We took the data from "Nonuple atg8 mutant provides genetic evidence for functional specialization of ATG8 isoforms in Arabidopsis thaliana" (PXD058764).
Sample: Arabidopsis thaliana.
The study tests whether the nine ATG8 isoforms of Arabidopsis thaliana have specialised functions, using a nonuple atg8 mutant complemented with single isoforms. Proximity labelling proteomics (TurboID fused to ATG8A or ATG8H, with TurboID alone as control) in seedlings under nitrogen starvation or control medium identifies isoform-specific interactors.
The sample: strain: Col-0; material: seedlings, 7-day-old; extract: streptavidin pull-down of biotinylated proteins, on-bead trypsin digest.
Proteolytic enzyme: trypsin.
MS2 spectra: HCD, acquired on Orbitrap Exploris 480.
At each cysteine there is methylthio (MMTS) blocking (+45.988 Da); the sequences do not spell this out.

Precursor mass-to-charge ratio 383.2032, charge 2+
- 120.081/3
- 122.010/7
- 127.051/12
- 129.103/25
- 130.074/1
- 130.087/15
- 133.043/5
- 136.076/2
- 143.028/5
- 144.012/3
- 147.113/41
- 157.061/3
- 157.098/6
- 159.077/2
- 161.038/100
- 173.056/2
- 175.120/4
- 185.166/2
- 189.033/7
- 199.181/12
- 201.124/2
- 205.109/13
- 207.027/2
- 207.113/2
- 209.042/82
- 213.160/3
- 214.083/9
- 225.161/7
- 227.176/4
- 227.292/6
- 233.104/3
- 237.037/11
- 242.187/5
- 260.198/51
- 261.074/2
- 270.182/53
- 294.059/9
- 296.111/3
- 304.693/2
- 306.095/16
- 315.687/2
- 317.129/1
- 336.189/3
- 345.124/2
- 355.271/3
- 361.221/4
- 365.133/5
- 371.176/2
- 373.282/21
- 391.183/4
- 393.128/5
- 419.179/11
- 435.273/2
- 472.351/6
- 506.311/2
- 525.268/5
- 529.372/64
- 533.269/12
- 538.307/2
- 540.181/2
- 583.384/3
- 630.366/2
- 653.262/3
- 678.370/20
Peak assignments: y1 (147.113), y2 (260.198), y3 (373.282), y4 (472.351), y5 (529.372), y6 (678.370), b2 (237.037), b3 (294.059), b4 (393.128), y1-H2O (129.103), y1-NH3 (130.087), y2-H2O (242.187), y3-H2O (355.271), a2 (209.042), a4 (365.133), GV internal (157.098), VI-CO internal (185.166), II-CO internal (199.181), CG internal (207.027), VI internal (213.160), II internal (227.176), GVI internal (270.182), CGV internal (306.095), CGVI internal (419.179)
Call: SCGVIIK (confidence 99%)
Precursor error: -0.8 ppm | Share of listed intensity explained: 65% | Bond coverage: 6 of 6 | Residues the ladder does not order: none